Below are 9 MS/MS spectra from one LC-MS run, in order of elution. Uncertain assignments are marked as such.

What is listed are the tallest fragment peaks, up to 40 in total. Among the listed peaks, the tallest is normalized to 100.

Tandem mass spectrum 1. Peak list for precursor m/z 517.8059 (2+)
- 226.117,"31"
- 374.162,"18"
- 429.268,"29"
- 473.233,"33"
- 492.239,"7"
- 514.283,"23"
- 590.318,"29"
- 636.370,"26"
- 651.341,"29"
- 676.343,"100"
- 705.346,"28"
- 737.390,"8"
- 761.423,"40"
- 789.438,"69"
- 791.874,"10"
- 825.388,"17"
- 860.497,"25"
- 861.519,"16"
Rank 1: RELNYLVK
Confidence in the match: 65%
Lower-ranked matches: another sequence or form [35%]
Interpreted peaks: [(636.37, "y5"), (676.34, "b5"), (789.44, "b6"), (860.50, "y7-H2O")]

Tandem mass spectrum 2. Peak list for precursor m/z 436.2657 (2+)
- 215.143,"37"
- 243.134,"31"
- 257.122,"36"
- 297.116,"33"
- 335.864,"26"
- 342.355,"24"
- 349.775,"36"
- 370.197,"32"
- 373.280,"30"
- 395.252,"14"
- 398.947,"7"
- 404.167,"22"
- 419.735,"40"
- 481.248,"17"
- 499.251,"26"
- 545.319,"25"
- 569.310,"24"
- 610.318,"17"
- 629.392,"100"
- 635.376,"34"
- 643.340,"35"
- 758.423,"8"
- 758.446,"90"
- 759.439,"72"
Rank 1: IEANALLK
Confidence in the match: 45%
Lower-ranked matches: another sequence or form [55%]
Interpreted peaks: [(243.13, "b2"), (257.12, "internal ANA"), (373.28, "y3"), (499.25, "b5"), (629.39, "y6"), (758.45, "y7")]

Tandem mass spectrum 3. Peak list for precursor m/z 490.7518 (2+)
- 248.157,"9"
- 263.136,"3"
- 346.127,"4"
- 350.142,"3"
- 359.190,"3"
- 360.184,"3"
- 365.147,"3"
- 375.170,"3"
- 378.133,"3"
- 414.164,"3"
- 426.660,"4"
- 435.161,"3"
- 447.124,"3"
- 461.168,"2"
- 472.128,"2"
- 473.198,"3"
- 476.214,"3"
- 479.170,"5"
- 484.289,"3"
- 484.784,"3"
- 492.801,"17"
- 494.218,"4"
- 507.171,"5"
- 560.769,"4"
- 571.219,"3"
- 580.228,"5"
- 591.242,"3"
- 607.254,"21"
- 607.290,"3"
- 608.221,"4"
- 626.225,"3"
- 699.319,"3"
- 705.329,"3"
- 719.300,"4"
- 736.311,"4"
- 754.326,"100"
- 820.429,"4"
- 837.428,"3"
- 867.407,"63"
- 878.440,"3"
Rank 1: ILFDDETK
Confidence in the match: 85%
Lower-ranked matches: another sequence or form [15%]
Chemical formula: C44H69N9O16 | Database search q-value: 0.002 | Protein: Cytochrome oxidase maturation protein, cbb3-type (SAMN05444388_105280, A0A1M7BFC0) | Residues: 41-48
Interpreted peaks: [(248.16, "y2"), (346.13, "internal DET"), (359.19, "y3-H2O"), (507.17, "internal FDDE"), (607.25, "y5"), (736.31, "y6-H2O"), (754.33, "y6"), (867.41, "y7")]

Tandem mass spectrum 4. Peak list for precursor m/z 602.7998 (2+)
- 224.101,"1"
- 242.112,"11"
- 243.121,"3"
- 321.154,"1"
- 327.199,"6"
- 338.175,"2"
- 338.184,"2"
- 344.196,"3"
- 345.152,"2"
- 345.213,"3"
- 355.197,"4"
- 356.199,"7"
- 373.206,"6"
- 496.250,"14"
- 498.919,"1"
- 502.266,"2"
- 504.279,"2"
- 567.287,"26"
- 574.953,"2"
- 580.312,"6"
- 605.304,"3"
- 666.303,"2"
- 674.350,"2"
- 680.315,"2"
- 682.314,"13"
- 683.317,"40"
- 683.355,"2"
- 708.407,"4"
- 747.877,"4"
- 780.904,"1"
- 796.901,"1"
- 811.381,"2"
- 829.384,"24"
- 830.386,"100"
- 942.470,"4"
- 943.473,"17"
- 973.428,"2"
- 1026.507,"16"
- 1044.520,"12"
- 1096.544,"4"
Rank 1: no reliable match

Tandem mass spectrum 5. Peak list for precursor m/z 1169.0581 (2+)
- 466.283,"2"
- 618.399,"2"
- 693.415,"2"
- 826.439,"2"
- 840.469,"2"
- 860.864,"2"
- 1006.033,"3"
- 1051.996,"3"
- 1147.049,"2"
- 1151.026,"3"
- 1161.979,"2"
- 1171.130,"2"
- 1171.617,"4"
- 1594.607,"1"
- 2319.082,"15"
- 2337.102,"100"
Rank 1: no peptide assigned

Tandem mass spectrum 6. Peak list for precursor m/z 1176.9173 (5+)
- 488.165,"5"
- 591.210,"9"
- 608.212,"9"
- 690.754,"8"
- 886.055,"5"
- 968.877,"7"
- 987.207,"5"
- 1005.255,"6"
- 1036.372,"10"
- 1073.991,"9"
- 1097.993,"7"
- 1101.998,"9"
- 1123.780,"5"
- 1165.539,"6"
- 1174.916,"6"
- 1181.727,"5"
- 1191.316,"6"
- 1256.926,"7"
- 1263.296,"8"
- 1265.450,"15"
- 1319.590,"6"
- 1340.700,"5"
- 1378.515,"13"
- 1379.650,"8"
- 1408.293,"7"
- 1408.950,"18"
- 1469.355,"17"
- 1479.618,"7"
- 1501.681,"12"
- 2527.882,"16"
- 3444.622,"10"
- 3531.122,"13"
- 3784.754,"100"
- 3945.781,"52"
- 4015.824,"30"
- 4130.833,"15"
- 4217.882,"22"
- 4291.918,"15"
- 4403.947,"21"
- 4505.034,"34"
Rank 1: no confident match

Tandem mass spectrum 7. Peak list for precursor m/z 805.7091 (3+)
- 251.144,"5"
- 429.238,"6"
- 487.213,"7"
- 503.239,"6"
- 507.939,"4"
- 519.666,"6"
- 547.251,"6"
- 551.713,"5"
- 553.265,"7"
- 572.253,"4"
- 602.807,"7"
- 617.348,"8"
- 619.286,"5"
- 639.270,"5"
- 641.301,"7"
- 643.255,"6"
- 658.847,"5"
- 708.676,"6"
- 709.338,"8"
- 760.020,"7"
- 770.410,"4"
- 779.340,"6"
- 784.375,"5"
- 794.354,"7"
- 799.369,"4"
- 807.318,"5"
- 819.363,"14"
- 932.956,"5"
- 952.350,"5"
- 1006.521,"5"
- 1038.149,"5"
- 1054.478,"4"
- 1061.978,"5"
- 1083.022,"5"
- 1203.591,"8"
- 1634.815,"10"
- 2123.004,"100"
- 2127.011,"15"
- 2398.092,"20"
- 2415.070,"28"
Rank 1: unidentified

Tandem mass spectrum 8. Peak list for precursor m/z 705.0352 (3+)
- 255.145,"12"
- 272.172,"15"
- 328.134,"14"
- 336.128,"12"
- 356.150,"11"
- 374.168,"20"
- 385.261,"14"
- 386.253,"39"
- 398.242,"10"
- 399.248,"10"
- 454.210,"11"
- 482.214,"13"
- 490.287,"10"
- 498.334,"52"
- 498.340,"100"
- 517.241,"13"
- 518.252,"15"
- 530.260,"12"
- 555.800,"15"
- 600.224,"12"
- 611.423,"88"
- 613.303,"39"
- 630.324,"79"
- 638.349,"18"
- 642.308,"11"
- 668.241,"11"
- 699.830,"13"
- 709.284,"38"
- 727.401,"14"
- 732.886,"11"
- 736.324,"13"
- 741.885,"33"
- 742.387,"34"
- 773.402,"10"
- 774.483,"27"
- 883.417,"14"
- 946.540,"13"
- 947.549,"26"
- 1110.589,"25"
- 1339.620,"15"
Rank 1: not identified
A peptide near this m/z would explain some peaks: TMLGNIPFEYGDYLIIPR, 3+, precursor 704.70. Ions: y2 272.17, y4 498.34, b5 517.24, y5 611.42, b6 630.32, y6 774.48, y8 946.54

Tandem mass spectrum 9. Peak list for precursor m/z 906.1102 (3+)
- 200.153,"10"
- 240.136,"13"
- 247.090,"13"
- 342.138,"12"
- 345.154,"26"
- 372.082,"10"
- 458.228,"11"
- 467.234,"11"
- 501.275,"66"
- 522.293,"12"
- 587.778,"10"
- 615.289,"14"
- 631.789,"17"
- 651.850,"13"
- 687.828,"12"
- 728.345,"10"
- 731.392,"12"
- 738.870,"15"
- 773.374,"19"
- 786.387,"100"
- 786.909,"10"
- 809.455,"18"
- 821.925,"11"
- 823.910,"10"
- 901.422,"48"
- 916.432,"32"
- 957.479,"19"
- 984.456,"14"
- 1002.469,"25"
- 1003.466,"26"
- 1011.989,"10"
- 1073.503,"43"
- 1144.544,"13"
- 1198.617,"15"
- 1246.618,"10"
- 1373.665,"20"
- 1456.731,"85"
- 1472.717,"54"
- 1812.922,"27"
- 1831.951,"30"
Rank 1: no confident match
A peptide near this m/z would explain some peaks: NMVTGAAQMDGAILVVAATDGPMPQTR, 3+, precursor 905.78. Ions: y4 501.28, y7 786.39, y8 901.42, y9 1002.47, y10 1073.50, y11 1144.54, b15 1472.72

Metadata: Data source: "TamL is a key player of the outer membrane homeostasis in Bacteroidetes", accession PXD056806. organism=Flavobacterium johnsoniae. Outer membrane or OMV proteins digested by FASP with trypsin; nanoLC (C18 Aurora 25 cm, 60 min gradient) on timsTOF Pro with DDA-PASEF. Recorded for this sample: medium: CYE medium. For digestion, trypsin was used. The mass spectrometer used for acquisition was timsTOF Pro.